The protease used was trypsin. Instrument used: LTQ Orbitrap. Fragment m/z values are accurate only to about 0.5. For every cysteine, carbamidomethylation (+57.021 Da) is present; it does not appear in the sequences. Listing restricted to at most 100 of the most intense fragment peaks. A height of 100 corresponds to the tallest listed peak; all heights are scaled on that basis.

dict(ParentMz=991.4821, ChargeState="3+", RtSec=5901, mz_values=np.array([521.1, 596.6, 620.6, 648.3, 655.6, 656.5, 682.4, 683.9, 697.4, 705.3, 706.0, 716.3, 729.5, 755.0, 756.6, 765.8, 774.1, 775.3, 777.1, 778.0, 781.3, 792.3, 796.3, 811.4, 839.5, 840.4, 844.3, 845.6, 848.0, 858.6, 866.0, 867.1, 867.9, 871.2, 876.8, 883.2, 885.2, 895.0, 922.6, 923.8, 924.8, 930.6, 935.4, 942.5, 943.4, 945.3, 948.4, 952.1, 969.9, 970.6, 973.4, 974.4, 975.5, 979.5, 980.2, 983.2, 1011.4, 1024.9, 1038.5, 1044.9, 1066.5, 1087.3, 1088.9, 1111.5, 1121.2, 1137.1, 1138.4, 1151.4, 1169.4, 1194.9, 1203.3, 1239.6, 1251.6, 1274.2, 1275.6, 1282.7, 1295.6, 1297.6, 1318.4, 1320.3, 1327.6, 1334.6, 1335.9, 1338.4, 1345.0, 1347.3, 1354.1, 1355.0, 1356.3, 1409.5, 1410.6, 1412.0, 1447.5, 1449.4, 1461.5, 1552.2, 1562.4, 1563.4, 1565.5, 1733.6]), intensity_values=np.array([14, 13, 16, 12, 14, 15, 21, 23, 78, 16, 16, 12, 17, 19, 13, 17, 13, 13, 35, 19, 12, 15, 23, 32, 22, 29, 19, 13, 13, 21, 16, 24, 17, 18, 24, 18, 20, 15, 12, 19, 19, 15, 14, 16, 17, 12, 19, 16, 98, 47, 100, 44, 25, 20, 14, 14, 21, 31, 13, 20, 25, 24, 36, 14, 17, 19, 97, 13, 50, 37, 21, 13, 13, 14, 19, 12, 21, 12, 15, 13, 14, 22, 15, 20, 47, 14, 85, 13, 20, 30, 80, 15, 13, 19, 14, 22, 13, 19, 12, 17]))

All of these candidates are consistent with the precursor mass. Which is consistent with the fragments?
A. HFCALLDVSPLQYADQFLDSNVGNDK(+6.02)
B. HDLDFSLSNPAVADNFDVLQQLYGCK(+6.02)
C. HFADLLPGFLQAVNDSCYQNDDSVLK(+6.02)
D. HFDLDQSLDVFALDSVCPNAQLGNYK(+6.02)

It is C, HFADLLPGFLQAVNDSCYQNDDSVLK(+6.02). Matches among the b and y ions: 4 for A, 5 for B, 26 for C and 5 for D.

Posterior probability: 99%
Peak labels:
ion	m/z
y(6)	682.4
y(7)	796.3
y(9)	1087.3
y(11)	1334.6
y(12)	1449.4
y(13)	1563.4
y(15)	1733.6
y(20)^2	1138.4
y(21)^2	1194.9
y(22)^2	1251.6
b(6)	697.4
b(10)	1111.5
b(11)	1239.6
b(13)^2	705.3
b(17)^2	943.4
b(18)^2	1024.9
b(19)^2	1088.9
b(24)^2	1354.1
b(25)^2	1410.6
y(24)^2 or b(24)-H2O^2	1345.0